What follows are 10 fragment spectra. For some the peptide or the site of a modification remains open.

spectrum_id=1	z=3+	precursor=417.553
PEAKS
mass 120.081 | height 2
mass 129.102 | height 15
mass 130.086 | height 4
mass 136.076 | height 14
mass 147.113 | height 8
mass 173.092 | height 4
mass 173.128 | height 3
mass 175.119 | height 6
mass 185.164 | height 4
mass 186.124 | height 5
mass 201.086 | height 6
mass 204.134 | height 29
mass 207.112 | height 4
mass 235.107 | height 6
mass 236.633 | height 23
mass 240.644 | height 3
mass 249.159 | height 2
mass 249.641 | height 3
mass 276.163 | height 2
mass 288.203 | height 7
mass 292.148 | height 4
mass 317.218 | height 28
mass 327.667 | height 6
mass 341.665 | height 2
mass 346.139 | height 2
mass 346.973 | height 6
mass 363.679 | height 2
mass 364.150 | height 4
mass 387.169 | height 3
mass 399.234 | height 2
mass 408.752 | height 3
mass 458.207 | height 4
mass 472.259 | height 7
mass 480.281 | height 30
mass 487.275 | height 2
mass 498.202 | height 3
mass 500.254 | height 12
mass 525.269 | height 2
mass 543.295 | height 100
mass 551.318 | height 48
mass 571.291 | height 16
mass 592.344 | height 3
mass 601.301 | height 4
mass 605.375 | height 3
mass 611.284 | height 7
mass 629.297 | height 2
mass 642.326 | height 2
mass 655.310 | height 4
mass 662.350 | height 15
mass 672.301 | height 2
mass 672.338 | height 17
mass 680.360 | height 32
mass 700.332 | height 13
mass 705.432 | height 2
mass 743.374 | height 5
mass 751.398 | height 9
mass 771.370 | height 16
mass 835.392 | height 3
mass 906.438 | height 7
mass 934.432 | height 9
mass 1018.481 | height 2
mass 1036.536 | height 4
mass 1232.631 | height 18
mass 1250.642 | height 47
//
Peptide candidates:
1. M(+15.99)KE(-18.01)IAEAYLGK, 0.90
Assignments:
129.102	y1-18
130.086	y1-17
136.076	imm(Y)
147.113	y1
173.092	internal-AE-28
186.124	y2-18
201.086	internal-AE
204.134	y2
207.112	internal-AY-28
235.107	internal-AY
240.644	y4(2+)
276.163	y5(2+)
317.218	y3
341.665	b6-18(2+)
346.139	internal-EAY-18
364.150	internal-EAY
387.169	b3
472.259	a4
480.281	y4
500.254	b4
543.295	a5
551.318	y5
571.291	b5
662.350	y6-18
672.338	a6
680.360	y6
700.332	b6
743.374	a7
751.398	y7
771.370	b7
906.438	a8
934.432	b8
1250.642	prec

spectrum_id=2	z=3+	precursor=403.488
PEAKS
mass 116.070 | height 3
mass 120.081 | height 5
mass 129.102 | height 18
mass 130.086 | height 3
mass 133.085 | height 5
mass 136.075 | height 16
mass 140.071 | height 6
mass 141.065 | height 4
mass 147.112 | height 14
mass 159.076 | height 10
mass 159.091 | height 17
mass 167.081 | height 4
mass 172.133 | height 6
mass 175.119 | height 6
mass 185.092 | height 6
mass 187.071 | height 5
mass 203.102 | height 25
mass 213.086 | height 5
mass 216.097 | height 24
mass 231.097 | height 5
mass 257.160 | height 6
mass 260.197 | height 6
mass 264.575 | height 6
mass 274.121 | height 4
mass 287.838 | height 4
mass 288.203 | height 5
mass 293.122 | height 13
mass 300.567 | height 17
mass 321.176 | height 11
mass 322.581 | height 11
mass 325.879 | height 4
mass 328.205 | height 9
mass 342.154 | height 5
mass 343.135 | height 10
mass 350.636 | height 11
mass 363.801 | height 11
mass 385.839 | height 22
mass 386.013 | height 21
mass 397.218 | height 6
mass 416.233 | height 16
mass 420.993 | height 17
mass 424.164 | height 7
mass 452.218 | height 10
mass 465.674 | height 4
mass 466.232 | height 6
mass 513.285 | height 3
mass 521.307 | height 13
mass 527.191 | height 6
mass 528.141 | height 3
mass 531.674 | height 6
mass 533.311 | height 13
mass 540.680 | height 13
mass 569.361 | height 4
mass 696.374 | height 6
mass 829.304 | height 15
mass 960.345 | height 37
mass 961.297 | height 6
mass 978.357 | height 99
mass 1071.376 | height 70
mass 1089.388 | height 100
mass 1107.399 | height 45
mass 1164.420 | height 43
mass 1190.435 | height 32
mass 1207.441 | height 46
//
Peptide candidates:
1. TEMEDLMSSK and a calcium ion in place of two protons (+37.947 Da), position not fixed by the fragments, 0.90
Assignments:
129.102	y1-18
130.086	y1-17
147.112	y1
203.102	a2
213.086	b2-18
231.097	b2
321.176	y3
424.164	y7(2+)
452.218	y4
829.304	y7-18
960.345	y8-18
978.357	y8
1089.388	y9-18
1107.399	y9

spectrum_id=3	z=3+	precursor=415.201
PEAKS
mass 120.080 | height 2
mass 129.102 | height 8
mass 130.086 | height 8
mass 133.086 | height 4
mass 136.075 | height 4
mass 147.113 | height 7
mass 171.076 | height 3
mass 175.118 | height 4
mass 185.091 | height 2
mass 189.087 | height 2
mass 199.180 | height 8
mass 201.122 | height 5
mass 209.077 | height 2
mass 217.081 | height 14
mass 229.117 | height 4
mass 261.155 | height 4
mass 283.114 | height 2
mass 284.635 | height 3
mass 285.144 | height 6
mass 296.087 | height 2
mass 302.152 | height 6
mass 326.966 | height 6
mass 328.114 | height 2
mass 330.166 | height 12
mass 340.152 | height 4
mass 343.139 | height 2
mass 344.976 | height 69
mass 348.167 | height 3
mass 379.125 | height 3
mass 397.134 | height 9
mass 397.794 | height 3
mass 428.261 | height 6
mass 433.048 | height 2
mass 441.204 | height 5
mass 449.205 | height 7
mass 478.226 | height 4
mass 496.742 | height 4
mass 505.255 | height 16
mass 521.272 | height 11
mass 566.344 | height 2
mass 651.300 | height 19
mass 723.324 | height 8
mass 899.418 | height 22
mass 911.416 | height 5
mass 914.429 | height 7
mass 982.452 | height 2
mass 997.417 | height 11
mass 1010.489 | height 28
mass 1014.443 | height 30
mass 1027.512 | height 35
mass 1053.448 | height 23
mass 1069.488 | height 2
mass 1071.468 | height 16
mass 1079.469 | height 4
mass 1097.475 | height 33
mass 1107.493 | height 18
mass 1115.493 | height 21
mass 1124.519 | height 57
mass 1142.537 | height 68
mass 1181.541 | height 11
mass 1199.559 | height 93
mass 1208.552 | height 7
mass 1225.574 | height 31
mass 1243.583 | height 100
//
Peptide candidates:
1. TDLLLEPYNK and a calcium ion in place of two protons (+37.947 Da), position not fixed by the fragments, 0.90
Assignments:
129.102	y1-18
130.086	y1-17
136.075	imm(Y)
147.113	y1
189.087	a2
217.081	b2
261.155	y2
330.166	b3
449.205	y7-17(2+)
505.255	y8-18(2+)
521.272	y4
723.324	b6
914.429	y7
1010.489	y8-17
1027.512	y8
1069.488	a9
1079.469	b9-18
1097.475	b9
1124.519	y9-18
1142.537	y9
1243.583	prec

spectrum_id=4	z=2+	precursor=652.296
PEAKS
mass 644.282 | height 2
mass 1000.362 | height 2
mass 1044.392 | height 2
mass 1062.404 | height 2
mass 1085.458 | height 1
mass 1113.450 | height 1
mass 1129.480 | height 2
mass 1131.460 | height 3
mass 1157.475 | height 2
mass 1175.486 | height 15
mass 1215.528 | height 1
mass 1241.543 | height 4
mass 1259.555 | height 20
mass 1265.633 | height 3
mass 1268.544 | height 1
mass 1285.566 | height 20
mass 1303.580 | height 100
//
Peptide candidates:
1. TNAENEFVTIK with a calcium ion in place of two protons (+37.947 Da) (unlocalised), 0.35
2. other, 0.65
Assignments:
1044.392	b9
1129.480	a10
1157.475	b10
1303.580	prec

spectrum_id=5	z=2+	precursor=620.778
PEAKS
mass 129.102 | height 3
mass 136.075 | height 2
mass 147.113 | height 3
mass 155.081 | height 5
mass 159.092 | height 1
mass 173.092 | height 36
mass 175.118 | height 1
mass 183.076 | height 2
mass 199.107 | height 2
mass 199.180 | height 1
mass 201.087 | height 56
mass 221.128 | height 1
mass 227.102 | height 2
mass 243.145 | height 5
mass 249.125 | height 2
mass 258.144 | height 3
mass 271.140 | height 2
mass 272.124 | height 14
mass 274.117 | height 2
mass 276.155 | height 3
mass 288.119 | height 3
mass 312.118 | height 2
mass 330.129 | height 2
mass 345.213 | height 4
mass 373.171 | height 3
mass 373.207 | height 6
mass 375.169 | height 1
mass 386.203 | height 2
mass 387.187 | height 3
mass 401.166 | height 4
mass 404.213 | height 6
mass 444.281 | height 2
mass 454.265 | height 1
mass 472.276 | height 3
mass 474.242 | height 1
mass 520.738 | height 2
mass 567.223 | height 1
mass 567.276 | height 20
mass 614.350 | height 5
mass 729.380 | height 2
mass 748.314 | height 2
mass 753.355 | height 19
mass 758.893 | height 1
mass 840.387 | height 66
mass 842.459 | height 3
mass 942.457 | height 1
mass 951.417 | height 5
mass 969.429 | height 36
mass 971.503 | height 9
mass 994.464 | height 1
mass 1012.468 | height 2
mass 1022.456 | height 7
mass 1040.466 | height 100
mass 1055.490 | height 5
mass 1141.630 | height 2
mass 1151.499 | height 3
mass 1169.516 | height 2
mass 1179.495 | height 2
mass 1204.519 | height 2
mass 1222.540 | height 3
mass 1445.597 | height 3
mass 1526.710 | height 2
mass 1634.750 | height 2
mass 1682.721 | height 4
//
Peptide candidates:
1. AEAESWYQT(+27.99)K, 0.90
Assignments:
129.102	y1-18
136.075	imm(Y)
147.113	y1
159.092	imm(W)
173.092	a2
183.076	b2-18
201.087	b2
258.144	y2-18
272.124	b3
274.117	internal-SW
276.155	y2
288.119	internal-AES
312.118	internal-EAE-18
330.129	internal-EAE
373.171	a4
386.203	y3-18
387.187	y3-17
401.166	b4
404.213	y3
520.738	y8(2+)
567.276	y4
753.355	y5
840.387	y6
951.417	y7-18
969.429	y7
1022.456	y8-18
1040.466	y8
1151.499	y9-18
1169.516	y9

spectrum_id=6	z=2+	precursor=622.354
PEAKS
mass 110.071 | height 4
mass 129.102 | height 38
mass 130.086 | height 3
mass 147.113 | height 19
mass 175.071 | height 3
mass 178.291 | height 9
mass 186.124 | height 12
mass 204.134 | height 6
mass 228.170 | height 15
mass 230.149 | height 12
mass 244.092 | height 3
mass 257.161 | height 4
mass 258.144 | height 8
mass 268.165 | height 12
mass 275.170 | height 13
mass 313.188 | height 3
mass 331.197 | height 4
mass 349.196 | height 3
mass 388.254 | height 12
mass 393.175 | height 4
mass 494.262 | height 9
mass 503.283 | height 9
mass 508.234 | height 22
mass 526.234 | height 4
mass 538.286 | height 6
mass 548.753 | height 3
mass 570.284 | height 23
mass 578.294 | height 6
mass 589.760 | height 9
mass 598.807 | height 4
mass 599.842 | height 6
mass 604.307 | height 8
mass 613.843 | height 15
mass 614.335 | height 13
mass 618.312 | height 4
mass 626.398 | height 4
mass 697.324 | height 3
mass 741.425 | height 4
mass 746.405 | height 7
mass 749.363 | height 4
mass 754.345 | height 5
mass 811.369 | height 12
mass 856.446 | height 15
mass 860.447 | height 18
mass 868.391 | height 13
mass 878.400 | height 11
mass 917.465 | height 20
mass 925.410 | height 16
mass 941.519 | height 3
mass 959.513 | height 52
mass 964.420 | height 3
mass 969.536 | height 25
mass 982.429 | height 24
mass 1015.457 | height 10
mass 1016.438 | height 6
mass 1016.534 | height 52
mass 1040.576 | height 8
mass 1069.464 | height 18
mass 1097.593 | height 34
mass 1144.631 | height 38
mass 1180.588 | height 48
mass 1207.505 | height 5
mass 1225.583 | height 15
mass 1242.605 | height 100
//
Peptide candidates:
1. VK(+57.02)VNKDDIQK, 0.55
2. (+57.02)-VKVNKDDIQK, 0.10
3. other, 0.35
The fragments leave the site open.
Assignments (first sequence):
129.102	y1-18
130.086	y1-17
147.113	y1
257.161	y2-18
258.144	y2-17
268.165	b2-17
275.170	y2
388.254	y3
503.283	y4
613.843	prec-17(2+)
618.312	y5
626.398	b5
741.425	b6
746.405	y6
856.446	b7
860.447	y7
959.513	y8
969.536	b8
1097.593	b9
1144.631	y9

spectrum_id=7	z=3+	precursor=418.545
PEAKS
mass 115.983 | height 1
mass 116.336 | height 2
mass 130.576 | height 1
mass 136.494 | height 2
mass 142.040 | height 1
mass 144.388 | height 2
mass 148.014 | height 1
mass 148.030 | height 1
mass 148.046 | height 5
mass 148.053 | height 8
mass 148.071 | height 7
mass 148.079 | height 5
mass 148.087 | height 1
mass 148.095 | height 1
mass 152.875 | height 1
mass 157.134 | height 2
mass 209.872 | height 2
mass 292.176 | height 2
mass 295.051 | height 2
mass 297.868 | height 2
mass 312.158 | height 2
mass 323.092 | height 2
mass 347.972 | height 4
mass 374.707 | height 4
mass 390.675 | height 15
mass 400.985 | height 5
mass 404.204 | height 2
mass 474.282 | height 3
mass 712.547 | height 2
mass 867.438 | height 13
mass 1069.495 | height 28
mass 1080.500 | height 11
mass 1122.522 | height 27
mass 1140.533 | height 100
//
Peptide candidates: unidentified

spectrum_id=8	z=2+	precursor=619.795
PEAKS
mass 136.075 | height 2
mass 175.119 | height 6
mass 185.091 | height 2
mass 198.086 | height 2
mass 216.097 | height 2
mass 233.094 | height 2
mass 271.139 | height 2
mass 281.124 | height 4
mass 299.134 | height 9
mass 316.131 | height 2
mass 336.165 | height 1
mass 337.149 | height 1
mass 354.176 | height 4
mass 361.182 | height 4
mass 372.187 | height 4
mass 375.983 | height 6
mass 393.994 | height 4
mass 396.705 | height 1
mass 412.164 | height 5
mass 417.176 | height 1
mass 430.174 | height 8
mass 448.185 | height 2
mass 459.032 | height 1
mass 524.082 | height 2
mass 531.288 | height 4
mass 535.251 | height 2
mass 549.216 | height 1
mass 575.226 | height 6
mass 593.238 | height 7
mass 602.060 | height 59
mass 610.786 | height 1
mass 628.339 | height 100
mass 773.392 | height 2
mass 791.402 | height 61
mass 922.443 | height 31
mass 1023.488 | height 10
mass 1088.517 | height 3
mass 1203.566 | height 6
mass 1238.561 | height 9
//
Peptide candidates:
1. GGTTMYPGIADR, 0.50
2. GGTTMYPGLADR, 0.50
Leucine and isoleucine cannot be told apart here.
Assignments (first sequence):
136.075	imm(Y)
175.119	y1
198.086	b3-18
216.097	b3
233.094	internal-TM
299.134	b4-18
361.182	y3
430.174	b5-18
448.185	b5
531.288	y5
593.238	b6-18
610.786	prec-18(2+)
628.339	y6
773.392	y7-18
791.402	y7
922.443	y8
1023.488	y9

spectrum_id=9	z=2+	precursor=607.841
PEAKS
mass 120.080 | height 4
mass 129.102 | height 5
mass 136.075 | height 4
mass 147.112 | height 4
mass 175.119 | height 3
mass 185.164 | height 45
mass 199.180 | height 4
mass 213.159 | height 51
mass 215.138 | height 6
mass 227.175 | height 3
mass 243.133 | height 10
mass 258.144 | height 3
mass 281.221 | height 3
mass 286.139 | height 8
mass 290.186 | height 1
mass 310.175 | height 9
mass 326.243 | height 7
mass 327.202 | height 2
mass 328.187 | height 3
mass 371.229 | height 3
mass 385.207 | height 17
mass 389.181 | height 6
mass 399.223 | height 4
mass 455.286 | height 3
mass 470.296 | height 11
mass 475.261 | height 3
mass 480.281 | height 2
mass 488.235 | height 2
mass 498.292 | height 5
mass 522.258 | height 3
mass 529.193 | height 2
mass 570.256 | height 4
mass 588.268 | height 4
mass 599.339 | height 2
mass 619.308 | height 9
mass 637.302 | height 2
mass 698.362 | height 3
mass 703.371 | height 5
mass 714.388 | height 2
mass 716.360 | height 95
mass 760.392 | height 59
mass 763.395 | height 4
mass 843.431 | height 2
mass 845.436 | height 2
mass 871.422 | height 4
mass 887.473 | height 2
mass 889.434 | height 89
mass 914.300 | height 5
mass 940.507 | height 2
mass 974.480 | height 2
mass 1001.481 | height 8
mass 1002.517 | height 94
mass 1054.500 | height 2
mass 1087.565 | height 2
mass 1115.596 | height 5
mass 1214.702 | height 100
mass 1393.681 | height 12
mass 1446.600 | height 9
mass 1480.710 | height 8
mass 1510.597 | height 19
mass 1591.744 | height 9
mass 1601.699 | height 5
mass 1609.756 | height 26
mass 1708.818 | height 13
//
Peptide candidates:
1. VLIEGS(+27.99)INSVR, 0.70
2. VLIEGSINS(+27.99)VR, 0.15
3. other, 0.15
The fragments leave the site open.
Assignments (first sequence):
175.119	y1
185.164	a2
199.180	internal-LI-28
213.159	b2
215.138	internal-IE-28
227.175	internal-LI
243.133	internal-IE
286.139	internal-GS(+27.99)I
326.243	b3
455.286	b4
475.261	y4
703.371	y6
760.392	y7
871.422	y8-18
889.434	y8
1002.517	y9
1115.596	y10

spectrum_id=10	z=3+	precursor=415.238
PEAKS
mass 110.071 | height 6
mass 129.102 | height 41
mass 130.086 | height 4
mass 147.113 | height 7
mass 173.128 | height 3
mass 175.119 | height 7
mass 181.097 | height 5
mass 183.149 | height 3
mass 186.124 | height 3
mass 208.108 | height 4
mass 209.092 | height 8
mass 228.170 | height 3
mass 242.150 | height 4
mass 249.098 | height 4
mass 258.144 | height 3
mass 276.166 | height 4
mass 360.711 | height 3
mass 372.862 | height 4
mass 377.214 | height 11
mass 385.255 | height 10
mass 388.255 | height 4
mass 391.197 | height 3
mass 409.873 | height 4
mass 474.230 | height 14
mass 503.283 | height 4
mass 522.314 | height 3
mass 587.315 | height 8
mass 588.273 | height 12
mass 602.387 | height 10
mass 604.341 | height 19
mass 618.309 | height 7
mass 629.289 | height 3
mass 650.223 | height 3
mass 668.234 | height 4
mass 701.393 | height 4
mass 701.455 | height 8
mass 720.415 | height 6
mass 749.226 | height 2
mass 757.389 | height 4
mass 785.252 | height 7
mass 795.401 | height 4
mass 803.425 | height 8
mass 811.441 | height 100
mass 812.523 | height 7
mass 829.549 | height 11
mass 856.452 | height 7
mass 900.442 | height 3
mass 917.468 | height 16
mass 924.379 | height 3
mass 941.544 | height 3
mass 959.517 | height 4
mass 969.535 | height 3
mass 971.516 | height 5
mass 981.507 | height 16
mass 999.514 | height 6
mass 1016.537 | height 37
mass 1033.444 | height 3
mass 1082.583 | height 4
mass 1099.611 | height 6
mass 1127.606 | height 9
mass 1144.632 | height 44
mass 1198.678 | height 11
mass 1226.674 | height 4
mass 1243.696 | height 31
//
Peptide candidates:
1. VKVNK(+57.02)DDIQK, 0.75
2. other, 0.25
Assignments:
129.102	y1-18
130.086	y1-17
147.113	y1
228.170	b2
258.144	y2-17
388.255	y3
503.283	y4
618.309	y5
803.425	y6
856.452	b7
900.442	y7-17
917.468	y7
941.544	a8
969.535	b8
999.514	y8-17
1016.537	y8
1127.606	y9-17
1144.632	y9
1243.696	prec

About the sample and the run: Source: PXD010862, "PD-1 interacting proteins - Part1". Sample organism: Mus musculus. The study identifies proteins interacting with the coinhibitory receptor PD-1 in primary mouse CD4+ effector T cells by affinity purification of endogenously Twin-Strep-tagged PD-1 followed by mass spectrometry. Cells from PD-1-OST knock-in mice and from wild-type control mice were left unstimulated or treated with pervanadate for 2, 5 or 15 min, in three independent biological replicates. Cleaved with trypsin. Run on Orbitrap Fusion Lumos. Note that fragments of known charge are reported as if singly charged.